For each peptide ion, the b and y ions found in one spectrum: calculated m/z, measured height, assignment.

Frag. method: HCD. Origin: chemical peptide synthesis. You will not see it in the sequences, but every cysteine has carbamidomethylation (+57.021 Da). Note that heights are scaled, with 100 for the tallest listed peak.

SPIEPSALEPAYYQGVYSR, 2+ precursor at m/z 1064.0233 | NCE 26
175.12 2 y1
185.09 11 b2
262.15 3 y2
298.18 22 b3
425.21 9 y3
427.22 69 b4
524.28 4 y4
581.30 8 y5
602.29 3 y10 2+
611.30 3 b6
682.34 10 b7
709.36 6 y6
795.42 12 b8
850.92 46 y15 2+
872.43 10 y7
915.44 6 y16 2+
924.47 25 b9
1020.51 3 y18 2+
1035.49 6 y8
1092.56 2 b11
1106.53 3 y9
1203.58 100 y10
1255.62 3 b12
1332.62 34 y11
1418.68 1 b13
1445.71 21 y12
1516.74 8 y13
1603.76 6 b15
1700.83 71 y15
1702.83 2 b16
1829.87 7 y16
1942.95 2 y17

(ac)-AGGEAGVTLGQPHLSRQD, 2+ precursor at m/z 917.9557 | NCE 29
171.08 6 b2
228.10 16 b3
357.14 43 b4
418.20 7 y3
428.18 43 b5
485.20 69 b6
505.24 30 y4
519.26 2 y9 2+
575.80 2 y10 2+
584.27 29 b7
618.32 15 y5
626.33 13 y11 2+
675.86 5 y12 2+
685.32 18 b8
704.37 12 y13 2+
739.89 8 y14 2+
755.38 7 y6
787.41 4 b16 2+
851.44 6 b17 2+
852.43 100 y7
855.42 4 b10
861.43 11 y17 2+
980.49 8 y8
1037.51 55 y9
1150.60 24 y10
1217.59 7 b13
1251.64 47 y11
1330.68 6 b14
1350.71 5 y12
1407.73 17 y13
1478.77 6 y14

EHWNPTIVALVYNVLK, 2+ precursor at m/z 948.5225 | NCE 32
147.11 29 y1
260.20 15 y2
267.11 100 b2
453.19 82 b3
567.23 29 b4
581.31 16 b10 2+
636.37 27 y5
919.56 23 y8
1018.63 23 y9
1232.76 13 y11
1260.67 18 b11
1329.81 66 y12
1443.86 34 y13
1629.94 15 y14

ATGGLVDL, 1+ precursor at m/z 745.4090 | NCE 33
132.10 4 y1
173.09 19 b2
230.11 4 b3
247.13 23 y2
287.14 94 b4
346.20 11 y3
400.22 100 b5
459.28 2 y4
499.29 15 b6
614.31 7 b7

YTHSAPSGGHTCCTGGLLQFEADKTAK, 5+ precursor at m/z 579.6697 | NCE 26
147.11 9 y1
218.15 5 y2
224.15 2 y4 2+
245.11 2 b4 2+
265.12 3 b2
280.63 8 b5 2+
317.18 4 y6 2+
319.20 7 y3
329.15 9 b6 2+
372.67 4 b7 2+
384.21 8 y10 3+
402.18 11 b3
419.51 4 b12 3+
421.90 6 y11 3+
429.69 1 b9 2+
440.91 2 y12 3+
447.29 11 y4
455.24 22 y8 2+
459.92 2 y13 3+
489.21 14 b4
498.22 2 b10 2+
506.53 2 b14 3+
519.27 34 y9 2+
525.54 2 b15 3+
544.55 2 b16 3+
548.74 4 b11 2+
560.25 34 b5
562.32 6 y5
575.81 91 y10 2+
600.29 1 y16 3+
619.94 2 b18 3+
628.76 28 b12 2+
632.35 14 y11 2+
633.36 19 y6
657.30 1 b6
660.86 47 y12 2+
679.66 2 y18 3+
689.37 100 y13 2+
698.66 3 y19 3+
708.77 20 b13 2+
717.67 20 y20 3+
739.90 16 y14 2+
744.33 3 b7
746.68 33 y21 3+
759.30 4 b14 2+
762.40 26 y7
779.03 20 y22 3+
787.81 4 b15 2+
816.32 57 b16 2+
819.91 5 y15 2+
831.72 2 y24 3+
859.38 3 b24 3+
872.86 20 b17 2+
899.93 2 y16 2+
909.47 45 y8
929.40 1 b18 2+
950.45 3 y17 2+
1037.53 14 y9
1150.61 4 y10

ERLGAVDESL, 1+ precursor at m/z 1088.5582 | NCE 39
132.10 3 y1
219.13 6 y2
286.15 23 b2
399.24 5 b3
456.26 10 b4
527.29 10 b5
626.36 9 b6
741.39 100 b7
870.43 14 b8
957.46 15 b9
959.52 18 y9

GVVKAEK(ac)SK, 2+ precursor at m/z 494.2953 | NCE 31
147.11 31 y1
157.10 26 b2
234.14 13 y2
256.17 9 b3
366.72 43 y6 2+
404.25 15 y3
416.25 48 y7 2+
455.30 3 b5
533.29 20 y4
584.34 8 b6
604.33 100 y5
732.43 68 y6
754.45 3 b7
831.49 28 y7
841.48 4 b8

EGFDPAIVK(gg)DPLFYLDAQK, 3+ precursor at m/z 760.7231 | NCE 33
147.11 12 y1
187.07 22 b2
275.17 11 y2
334.14 8 b3
346.21 25 y3
442.73 3 y7 2+
449.17 17 b4
461.24 32 y4
546.22 2 b5
547.80 13 y9 2+
574.32 43 y5
617.26 12 b6
726.38 10 y11 2+
730.34 22 b7
737.38 72 y6
775.91 14 y12 2+
829.41 8 b8
832.46 6 y13 2+
884.45 100 y7
916.50 27 y15 2+
997.54 17 y8
1071.55 4 b9
1094.59 90 y9
1186.57 2 b10
1209.61 45 y10
1451.75 18 y11
1550.82 12 y12

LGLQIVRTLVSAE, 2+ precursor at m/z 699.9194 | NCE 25
148.06 69 y1
171.11 6 b2
219.10 54 y2
284.20 13 b3
306.13 100 y3
390.76 1 b7 2+
405.20 33 y4
412.26 33 b4
441.28 16 b8 2+
494.30 2 y9 2+
497.82 43 b9 2+
518.28 3 y5
525.34 22 b5
547.36 42 b10 2+
558.32 5 y10 2+
590.87 37 b11 2+
614.87 5 y11 2+
619.33 4 y6
624.41 10 b6
626.39 9 b12 2+
775.43 22 y7
780.51 10 b7
874.50 36 y8
881.56 11 b8
987.58 27 y9
994.64 44 b9
1093.71 94 b10
1115.64 13 y10
1180.74 19 b11
1251.78 7 b12
1285.75 3 y12

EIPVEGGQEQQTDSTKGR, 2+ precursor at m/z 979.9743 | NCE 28
232.14 3 y2
243.13 1 b2
360.24 1 y3
548.32 4 y5
663.34 1 y6
696.33 4 y13 2+
760.85 6 y14 2+
764.39 2 y7
810.40 1 b8
858.91 100 y16 2+
892.45 2 y8
915.45 3 y17 2+
1020.51 3 y9
1149.55 2 y10
1334.63 1 y12
1391.65 5 y13
1520.69 2 y14

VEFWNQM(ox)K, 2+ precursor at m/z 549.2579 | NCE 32
147.11 11 y1
229.12 100 b2
294.15 21 y2
361.67 7 y5 2+
376.19 11 b3
422.21 12 y3
435.20 14 y6 2+
536.25 52 y4
562.27 2 b4
722.33 42 y5
869.40 62 y6
998.44 13 y7

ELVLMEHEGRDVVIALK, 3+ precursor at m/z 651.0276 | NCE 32
147.11 55 y1
243.13 92 b2
260.20 28 y2
331.23 28 y3
342.20 25 b3
444.32 12 y4
455.29 4 b4
485.81 10 y9 2+
491.24 2 b8 2+
543.39 3 y5
550.33 8 y10 2+
586.33 21 b5
618.86 36 y11 2+
642.45 3 y6
655.31 4 b11 2+
683.38 46 y12 2+
704.85 8 b12 2+
748.90 93 y13 2+
754.38 11 b13 2+
805.44 100 y14 2+
810.92 5 b14 2+
846.44 8 b15 2+
852.43 2 b7
854.97 58 y15 2+
970.60 5 y9
981.47 2 b8
1236.71 2 y11